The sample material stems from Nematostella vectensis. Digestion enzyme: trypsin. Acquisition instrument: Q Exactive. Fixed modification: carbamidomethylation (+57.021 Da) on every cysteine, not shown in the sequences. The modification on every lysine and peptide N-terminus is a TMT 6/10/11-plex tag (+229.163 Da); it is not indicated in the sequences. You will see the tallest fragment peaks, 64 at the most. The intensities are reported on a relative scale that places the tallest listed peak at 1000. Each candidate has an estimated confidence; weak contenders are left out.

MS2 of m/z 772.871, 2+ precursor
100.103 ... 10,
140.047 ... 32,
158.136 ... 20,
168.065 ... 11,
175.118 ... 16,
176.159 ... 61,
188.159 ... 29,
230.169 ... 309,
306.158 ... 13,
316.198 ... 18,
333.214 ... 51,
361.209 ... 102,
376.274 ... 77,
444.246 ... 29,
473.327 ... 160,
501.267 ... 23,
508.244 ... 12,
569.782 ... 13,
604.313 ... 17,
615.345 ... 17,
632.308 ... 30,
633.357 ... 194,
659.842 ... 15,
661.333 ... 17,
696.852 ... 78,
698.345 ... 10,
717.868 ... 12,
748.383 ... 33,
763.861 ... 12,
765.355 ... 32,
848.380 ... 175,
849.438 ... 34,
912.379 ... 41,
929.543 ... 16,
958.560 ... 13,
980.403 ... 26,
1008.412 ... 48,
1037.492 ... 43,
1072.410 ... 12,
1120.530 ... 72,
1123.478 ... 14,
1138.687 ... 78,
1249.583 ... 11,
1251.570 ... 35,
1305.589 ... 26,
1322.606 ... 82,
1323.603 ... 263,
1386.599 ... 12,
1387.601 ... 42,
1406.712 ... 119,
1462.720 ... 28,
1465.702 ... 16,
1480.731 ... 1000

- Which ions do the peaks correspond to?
  y1 376.274, y2 473.327, y3 633.357, y4 748.383, y5 849.438, y7 1037.492, b1 361.209, b2 508.244, b6 912.379, b7 1072.410, y3-H2O 615.345, y8-CH4SO 1120.530, b2-CH4SO 444.246, b3-CH4SO 501.267, b4-CH4SO 632.308, b6-CH4SO 848.380, b7-CH4SO 1008.412, a1 333.214, parent-H2O^2 763.861, tag ion 230.169

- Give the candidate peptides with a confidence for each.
  1. MM[Oxidation]GMTDCPK | 95%